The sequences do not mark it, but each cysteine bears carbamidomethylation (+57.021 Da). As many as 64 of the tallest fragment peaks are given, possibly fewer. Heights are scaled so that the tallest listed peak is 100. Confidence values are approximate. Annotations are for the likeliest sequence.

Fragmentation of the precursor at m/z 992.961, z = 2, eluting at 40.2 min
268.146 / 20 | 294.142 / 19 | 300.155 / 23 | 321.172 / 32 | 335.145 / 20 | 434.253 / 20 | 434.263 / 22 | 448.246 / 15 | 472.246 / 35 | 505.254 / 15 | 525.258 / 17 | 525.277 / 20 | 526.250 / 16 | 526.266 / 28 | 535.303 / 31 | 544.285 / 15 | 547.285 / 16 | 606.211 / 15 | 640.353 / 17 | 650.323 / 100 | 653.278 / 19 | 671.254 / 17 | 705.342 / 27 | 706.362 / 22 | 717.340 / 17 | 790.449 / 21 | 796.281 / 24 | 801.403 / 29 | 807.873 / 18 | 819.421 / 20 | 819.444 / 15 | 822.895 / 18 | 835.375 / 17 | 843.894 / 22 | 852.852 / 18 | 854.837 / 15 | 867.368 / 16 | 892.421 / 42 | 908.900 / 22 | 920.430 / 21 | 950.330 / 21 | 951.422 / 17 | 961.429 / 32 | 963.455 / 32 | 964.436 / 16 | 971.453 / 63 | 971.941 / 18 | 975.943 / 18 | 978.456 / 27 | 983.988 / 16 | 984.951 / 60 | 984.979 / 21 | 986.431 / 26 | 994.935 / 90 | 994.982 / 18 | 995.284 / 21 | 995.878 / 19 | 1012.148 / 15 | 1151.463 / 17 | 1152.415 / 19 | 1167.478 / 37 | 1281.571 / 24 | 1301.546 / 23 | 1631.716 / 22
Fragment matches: y3 (321.172), y4 (434.263), y5 (535.303), y6 (650.323), y8 (892.421), y10 (1167.478), y13++ (807.873), b3 (300.155), b6 (705.342), b8 (978.456), b5-NH3 (525.258), b7-NH3 (801.403), b8-NH3 (961.429), b15-H2O++ (867.368), internal K(carb)YI (448.246)
Ranking: {"ADLAK(carb)YICDNQDTISSK": "good"}
PTMs: carbamylation on K5 | Molecular formula: C82H133N23O32S | Calculated monoisotopic mass: 1983.9208 Da | Share of listed intensity explained: 30% | Backbone bonds with an ion: 10 of 16 | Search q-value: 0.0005 | Observed mass: 1983.907 Da

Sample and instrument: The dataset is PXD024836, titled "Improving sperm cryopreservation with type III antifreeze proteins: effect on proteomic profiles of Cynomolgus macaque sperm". Washed sperm were sonicated in lysis buffer, and protein was quantified by BCA and digested with trypsin. Peptides were separated on a 25 cm C18 column with a nanoElute UHPLC and analysed label-free on a timsTOF Pro in PASEF mode. Sample details: organism: Macaca fascicularis; material: sperm. Proteins were subjected to digestion with trypsin. For these measurements the instrument was timsTOF Pro.